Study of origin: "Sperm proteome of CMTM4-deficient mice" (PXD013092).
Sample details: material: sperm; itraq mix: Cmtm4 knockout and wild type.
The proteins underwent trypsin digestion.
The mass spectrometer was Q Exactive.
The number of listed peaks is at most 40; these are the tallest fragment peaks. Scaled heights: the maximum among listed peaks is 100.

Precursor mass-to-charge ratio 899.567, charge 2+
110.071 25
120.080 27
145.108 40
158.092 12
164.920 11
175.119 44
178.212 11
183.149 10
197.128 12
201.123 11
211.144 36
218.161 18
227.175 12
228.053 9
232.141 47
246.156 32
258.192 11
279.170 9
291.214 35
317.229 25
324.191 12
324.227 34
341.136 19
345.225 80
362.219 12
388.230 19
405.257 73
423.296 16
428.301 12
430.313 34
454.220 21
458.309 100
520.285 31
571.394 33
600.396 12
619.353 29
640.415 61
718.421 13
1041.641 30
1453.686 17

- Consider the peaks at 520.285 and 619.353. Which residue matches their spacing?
  The gap equals 99.068 and corresponds to valine (V), which has a residue mass of 99.068.

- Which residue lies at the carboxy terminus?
  It is lysine (K).

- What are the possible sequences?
  * (+144.10)-SILLSVPLLVVDNK(+144.10) (0.99)

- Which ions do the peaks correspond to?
  458.309 (b3); 345.225 (b2); 405.257 (y2); 640.415 (b5-H2O); 232.141 (b1); 145.108 (whole tag); 211.144 (internal PL); 291.214 (y1); 324.227 (internal PLL); 430.313 (a3); 571.394 (b4); 520.285 (y3); 1041.641 (y8); 619.353 (y4); 317.229 (a2); 388.230 (y2-NH3); 423.296 (internal VPLL); 718.421 (y5); 197.128 (internal VP); 227.175 (internal IL); 201.123 (internal LS); 183.149 (internal PL-CO)